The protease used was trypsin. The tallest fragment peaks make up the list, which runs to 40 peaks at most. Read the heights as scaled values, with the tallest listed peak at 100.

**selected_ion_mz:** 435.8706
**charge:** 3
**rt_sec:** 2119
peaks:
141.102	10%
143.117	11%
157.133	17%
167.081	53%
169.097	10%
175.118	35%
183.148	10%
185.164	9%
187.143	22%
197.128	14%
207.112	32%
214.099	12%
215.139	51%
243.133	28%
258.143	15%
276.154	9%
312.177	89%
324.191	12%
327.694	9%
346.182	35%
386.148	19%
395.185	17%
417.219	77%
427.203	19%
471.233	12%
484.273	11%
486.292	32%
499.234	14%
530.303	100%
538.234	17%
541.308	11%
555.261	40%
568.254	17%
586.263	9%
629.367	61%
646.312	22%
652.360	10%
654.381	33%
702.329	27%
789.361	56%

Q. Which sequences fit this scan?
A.
1. QMSGLSFQDHR, probability 0.99

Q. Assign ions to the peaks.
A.
- y1, 175.118
- y2, 312.177
- y3, 427.203
- y4, 555.261
- y5, 702.329
- y6, 789.361
- y6²⁺, 395.185
- y4-NH3, 538.234
- y8-H2O²⁺, 471.233
- b4-H2O, 386.148
- b5-H2O, 499.234
- b6-H2O, 586.263
- internal-SGL, 258.143

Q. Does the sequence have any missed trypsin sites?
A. Missed sites: 0.